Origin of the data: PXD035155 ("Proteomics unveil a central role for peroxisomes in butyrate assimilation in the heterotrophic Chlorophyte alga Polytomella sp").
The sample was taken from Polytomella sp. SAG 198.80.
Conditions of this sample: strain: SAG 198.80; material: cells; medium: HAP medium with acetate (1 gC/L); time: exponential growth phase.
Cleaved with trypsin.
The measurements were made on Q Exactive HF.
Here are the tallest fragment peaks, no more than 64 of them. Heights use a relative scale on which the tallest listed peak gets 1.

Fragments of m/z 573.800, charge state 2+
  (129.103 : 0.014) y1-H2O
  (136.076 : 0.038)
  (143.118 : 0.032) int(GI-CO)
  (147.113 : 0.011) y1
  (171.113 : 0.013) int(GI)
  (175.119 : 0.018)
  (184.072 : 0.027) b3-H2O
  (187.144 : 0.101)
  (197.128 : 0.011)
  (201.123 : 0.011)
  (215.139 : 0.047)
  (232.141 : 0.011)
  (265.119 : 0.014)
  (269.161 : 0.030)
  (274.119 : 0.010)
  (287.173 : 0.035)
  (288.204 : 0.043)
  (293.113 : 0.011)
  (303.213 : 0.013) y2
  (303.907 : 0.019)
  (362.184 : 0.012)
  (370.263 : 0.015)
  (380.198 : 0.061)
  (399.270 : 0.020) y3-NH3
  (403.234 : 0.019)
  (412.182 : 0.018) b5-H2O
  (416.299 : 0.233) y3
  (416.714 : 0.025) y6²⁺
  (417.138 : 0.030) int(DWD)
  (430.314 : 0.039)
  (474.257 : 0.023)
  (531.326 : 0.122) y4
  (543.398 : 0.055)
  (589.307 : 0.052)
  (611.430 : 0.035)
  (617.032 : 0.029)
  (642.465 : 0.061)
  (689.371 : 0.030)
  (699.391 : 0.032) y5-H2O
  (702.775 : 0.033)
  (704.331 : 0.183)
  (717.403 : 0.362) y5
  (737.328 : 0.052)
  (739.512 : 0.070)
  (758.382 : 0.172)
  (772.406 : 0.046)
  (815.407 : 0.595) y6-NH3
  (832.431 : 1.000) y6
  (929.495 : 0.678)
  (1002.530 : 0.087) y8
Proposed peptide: GSGIDWDLRK, 99%
Explained intensity: 56% | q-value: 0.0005 | Source protein: NADH dehydrogenase subunit 7 (PPAR00522_LOCUS17331, A0A7S0VKR5) | Protein positions: 292-301